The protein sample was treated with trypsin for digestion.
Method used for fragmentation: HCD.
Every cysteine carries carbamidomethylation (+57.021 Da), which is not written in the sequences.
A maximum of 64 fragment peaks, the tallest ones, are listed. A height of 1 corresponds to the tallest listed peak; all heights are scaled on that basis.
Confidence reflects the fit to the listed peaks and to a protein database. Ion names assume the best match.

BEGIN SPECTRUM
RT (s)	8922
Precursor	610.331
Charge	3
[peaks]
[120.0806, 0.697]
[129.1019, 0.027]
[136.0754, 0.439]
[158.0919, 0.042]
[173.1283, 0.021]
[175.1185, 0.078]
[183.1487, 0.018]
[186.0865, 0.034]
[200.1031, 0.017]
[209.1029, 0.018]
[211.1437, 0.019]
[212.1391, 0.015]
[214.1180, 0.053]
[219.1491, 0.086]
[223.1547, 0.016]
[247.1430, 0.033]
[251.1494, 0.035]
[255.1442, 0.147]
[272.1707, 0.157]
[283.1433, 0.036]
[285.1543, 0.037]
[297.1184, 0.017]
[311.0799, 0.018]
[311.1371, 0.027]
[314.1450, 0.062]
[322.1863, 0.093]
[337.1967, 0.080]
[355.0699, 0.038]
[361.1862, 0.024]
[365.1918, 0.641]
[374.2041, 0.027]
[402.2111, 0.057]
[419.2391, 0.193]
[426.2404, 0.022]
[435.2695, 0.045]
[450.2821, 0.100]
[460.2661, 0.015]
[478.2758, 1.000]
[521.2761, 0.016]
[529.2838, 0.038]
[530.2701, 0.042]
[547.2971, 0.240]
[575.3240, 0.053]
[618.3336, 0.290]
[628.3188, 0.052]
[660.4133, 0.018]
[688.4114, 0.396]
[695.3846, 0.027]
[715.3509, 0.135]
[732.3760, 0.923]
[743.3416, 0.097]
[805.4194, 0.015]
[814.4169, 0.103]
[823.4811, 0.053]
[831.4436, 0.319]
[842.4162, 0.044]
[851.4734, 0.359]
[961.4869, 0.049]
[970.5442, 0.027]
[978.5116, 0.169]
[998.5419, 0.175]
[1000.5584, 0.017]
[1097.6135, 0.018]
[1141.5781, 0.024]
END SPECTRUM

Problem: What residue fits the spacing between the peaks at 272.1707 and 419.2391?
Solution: A residue mass of 147.0684, that of phenylalanine (F), matches the observed gap of 147.0684.

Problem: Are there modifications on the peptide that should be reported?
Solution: Yes; carbamylation on the N-terminus.

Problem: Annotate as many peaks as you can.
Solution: 175.12 = y1 +R | 272.17 = y2 +P | 419.24 = y3 +F | 547.30 = y4 +Q | 618.33 = y5 +A | 732.38 = y6 +N | 831.44 = y7 +V | 978.51 = y8 +F | 1141.58 = y9 +Y | 365.19 = b3 +(+43.01)-IAH | 478.28 = b4 +I | 575.32 = b5 +P | 688.41 = b6 +L | 851.47 = b7 +Y | 426.24 = b7^2 | 998.54 = b8 +F | 1097.61 = b9 +V | 158.09 = y1-17 | 255.14 = y2-17 | 402.21 = y3-17 | 529.28 = y4-18 | 530.27 = y4-17 | 715.35 = y6-17 | 814.42 = y7-17 | 961.49 = y8-17 | 460.27 = b4-18 | 129.10 = a1 | 337.20 = a3 | 450.28 = a4 | 660.41 = a6 | 823.48 = a7 | 970.54 = a8 | 183.15 = IP-28 internal | 186.09 = NA internal | 200.10 = AQ internal | 209.10 = AH internal | 211.14 = IP internal | 214.12 = VN internal | 219.15 = FV-28 internal | 223.15 = HI-28 internal | 247.14 = FV internal | 251.15 = HI internal | 283.14 = YF-28 internal | 285.15 = VNA internal | 311.14 = YF internal | 314.15 = NAQ internal | 322.19 = AHI internal | 361.19 = FVN internal | 374.20 = PLY internal | 521.28 = PLYF internal | 120.08 = Imm-F | 136.08 = Imm-Y

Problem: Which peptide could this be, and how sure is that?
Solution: (+43.01)-IAHIPLYFVNAQFPR
How sure: 99%
Next best: none close

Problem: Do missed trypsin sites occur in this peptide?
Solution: It has none.